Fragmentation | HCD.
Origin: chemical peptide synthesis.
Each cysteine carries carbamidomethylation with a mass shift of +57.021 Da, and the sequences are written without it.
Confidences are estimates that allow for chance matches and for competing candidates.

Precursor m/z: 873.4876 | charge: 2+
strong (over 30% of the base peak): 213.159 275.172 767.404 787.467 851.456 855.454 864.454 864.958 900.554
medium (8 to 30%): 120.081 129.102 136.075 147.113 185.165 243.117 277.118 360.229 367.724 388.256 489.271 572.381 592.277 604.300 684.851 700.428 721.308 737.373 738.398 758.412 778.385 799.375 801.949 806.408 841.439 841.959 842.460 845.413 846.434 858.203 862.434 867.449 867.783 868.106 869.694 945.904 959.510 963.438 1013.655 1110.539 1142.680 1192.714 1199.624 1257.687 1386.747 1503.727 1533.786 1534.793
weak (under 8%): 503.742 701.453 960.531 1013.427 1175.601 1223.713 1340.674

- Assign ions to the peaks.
  - imm(F), 120.081
- y_1-18, 129.102
- y_1, 147.113
- a_2, 185.165
- b_2, 213.159
- y_3, 275.172
- internal FE, 277.118
- b_3, 360.229
- y_4, 388.256
- b_4, 489.271
- y_6, 572.381
- b_5, 604.300
- y_7, 700.428
- y_14-18^2+, 758.412
- y_14^2+, 767.404
- y_8, 787.467
- b_7, 846.434
- y_9, 900.554
- b_8, 959.510
- y_11, 1142.680
- y_12, 1257.687
- y_13, 1386.747

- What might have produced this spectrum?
  IVFEDELLSQALLGAK (near certain, 99%)

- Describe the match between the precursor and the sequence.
  The error is -0.3 ppm, given a calculated m/z of 873.4878.

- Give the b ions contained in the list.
  b2, b3, b4, b5, b7 and b8.

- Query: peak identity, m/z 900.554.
  At m/z 900.554: y_9, corresponding to the last 9 residues (LSQALLGAK), charge 1+.

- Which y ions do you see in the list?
  y1, y3, y4, y6, y7, y8, y9, y11, y12, y13 and y14.